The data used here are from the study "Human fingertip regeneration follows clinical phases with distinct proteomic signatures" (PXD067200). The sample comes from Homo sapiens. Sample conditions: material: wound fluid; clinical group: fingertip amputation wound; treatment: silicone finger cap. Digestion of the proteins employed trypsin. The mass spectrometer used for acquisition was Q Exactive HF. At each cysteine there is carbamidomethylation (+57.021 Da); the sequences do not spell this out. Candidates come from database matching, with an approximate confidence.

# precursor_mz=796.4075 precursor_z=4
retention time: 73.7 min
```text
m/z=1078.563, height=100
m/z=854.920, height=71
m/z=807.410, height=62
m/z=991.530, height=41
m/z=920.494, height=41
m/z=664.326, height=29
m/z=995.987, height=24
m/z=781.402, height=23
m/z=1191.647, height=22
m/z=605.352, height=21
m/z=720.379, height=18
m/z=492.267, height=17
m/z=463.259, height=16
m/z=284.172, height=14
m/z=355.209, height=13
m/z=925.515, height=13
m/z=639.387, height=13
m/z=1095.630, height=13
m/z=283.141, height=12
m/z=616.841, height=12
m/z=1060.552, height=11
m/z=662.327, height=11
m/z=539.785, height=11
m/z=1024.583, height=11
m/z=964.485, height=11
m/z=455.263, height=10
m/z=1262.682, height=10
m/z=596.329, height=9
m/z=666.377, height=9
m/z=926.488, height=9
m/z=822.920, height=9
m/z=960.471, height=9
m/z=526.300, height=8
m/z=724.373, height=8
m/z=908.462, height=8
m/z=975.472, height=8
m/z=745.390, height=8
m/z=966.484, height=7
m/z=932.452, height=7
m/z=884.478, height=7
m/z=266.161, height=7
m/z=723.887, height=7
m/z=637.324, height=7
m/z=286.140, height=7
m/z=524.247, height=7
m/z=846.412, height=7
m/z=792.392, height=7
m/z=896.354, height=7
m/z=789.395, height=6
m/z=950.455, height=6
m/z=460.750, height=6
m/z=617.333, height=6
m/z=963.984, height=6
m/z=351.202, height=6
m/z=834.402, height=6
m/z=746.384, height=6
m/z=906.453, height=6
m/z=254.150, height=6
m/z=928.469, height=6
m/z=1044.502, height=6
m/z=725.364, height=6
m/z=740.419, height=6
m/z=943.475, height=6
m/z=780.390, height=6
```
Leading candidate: (ac)-KVADALTNAVAHVDDM(ox)PNALSALSDLHAHK
Est. probability: 20%
Runners-up: (ac)-KVADALTNAVAHVDDMP(ox)NALSALSDLHAHK, probability 10%; K(ac)VADALTNAVAHVDDM(ox)PNALSALSDLHAHK, probability 5%
The peaks do not settle the modification site.
Precursor neutral mass: 3181.601 Da
Interpreted peaks (top candidate): 1078.563: y10; 807.410: y7; 991.530: y9; 920.494: y8; 1191.647: y11; 605.352: y5; 720.379: y6; 492.267: y4; 284.172: y2; 355.209: y3; 283.141: PNA internal; 1060.552: y10-H2O; 539.785: y10 2+; 1262.682: y12; 596.329: y11 2+; 926.488: b9; 724.373: b14 2+; 975.472: y18 2+; 266.161: y2-H2O; 286.140: VAD internal; 846.412: b16-H2O 2+; 789.395: y7-H2O; 460.750: y8 2+; 617.333: b12 2+; 1044.502: b20-NH3 2+; 943.475: b27 3+